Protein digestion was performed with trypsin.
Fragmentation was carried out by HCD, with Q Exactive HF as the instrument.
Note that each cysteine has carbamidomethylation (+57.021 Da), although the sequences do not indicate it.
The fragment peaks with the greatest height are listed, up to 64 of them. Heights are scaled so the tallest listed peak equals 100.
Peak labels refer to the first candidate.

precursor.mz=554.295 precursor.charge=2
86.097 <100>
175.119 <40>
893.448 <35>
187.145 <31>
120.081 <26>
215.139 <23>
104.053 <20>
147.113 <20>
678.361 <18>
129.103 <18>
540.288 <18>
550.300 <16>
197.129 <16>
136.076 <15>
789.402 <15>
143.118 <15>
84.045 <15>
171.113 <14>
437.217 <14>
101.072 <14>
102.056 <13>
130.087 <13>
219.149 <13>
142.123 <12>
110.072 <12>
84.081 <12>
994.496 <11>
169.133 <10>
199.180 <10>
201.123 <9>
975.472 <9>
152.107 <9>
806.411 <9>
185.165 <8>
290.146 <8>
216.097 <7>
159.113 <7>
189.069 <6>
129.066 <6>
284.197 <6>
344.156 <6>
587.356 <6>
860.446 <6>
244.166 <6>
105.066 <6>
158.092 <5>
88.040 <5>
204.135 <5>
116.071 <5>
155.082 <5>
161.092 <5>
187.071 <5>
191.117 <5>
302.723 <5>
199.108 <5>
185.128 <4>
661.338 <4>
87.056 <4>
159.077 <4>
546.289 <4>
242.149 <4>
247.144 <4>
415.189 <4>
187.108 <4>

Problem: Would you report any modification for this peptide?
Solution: No, none to report.

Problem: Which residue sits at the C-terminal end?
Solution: R (arginine).

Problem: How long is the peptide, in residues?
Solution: Residue count: 9.

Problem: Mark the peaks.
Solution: 175.119 [y1]; 290.146 [y2]; 437.217 [y3]; 550.300 [y4]; 678.361 [y5]; 806.411 [y6]; 893.448 [y7]; 994.496 [y8]; 215.139 [b2]; 158.092 [y1-NH3]; 661.338 [y5-NH3]; 197.129 [b2-H2O]; 187.145 [a2]; 216.097 [internal SQ]; 242.149 [internal QI]; 344.156 [internal SQQ]; 84.045 [imm(Q-NH3)]; 86.097 [imm(L/I)]; 88.040 [imm(D)]; 101.072 [imm(Q)]; 120.081 [imm(F)]

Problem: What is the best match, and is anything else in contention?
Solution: {"LTSQQIFDR": 0.99}

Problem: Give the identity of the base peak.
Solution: The annotation at m/z 86.097 is imm(L/I), which stands for the immonium ion of leucine or isoleucine.

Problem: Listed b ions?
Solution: b2.

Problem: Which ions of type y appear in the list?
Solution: y1, y2, y3, y4, y5, y6, y7 and y8.